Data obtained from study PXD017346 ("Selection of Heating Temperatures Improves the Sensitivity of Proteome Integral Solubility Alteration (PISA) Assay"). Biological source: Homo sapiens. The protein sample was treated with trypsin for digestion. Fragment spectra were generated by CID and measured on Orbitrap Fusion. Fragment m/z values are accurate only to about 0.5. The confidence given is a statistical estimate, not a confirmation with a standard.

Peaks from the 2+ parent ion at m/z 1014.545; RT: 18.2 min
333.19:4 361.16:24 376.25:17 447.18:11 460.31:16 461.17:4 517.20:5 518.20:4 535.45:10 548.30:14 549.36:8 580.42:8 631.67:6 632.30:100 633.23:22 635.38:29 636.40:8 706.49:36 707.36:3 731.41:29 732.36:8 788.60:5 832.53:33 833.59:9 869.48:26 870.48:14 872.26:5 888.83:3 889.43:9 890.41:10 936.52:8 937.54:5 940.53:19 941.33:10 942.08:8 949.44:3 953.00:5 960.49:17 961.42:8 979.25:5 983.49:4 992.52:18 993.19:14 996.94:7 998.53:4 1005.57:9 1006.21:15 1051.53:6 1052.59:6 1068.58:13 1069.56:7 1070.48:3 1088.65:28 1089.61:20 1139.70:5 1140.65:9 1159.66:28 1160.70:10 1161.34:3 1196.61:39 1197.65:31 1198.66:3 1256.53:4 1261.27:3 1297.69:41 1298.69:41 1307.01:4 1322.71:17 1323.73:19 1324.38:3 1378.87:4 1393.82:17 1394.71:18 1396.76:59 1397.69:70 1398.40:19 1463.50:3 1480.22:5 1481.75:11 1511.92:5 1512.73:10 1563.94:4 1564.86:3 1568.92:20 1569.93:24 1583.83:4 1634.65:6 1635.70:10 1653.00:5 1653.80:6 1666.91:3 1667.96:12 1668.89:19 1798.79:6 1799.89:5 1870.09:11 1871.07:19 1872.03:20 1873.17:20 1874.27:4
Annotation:
376.25 y(1)
447.18 y(2)
548.30 y(3)
635.38 y(4)
706.49 y(5)
869.48 y(6)
940.53 y(7)
1068.58 y(8)
1139.70 y(9)
1196.61 y(10)
1297.69 y(11)
1396.76 y(12)
1511.92 y(13)
1568.92 y(14)
1667.96 y(15)
361.16 b(1)
460.31 b(2)
517.20 b(3)
632.30 b(4)
731.41 b(5)
832.53 b(6)
889.43 b(7)
960.49 b(8)
1088.65 b(9)
1159.66 b(10)
1322.71 b(11)
1393.82 b(12)
1051.53 y(8)-NH3
1378.87 y(12)-H2O
1635.70 b(15)-NH3
333.19 a(1)
1005.57 parent-H2O++
461.17 b(2) iso1
633.23 b(4) iso1
636.40 y(4) iso1
707.36 y(5) iso1
732.36 b(5) iso1
833.59 b(6) iso1
870.48 y(6) iso1
961.42 b(8) iso1
1069.56 y(8) iso1
1089.61 b(9) iso1
1160.70 b(10) iso1
1197.65 y(10) iso1
1298.69 y(11) iso1
1394.71 b(12) iso1
1569.93 y(14) iso1
Call: [TMT6plex]-MVGDVTGAQAYASTAK[TMT6plex] (99%)
Calculated monoisotopic mass: 2027.0763 Da; Explained intensity: 66%; Precursor neutral mass: 2027.075 Da; Residues whose order the peaks leave open: none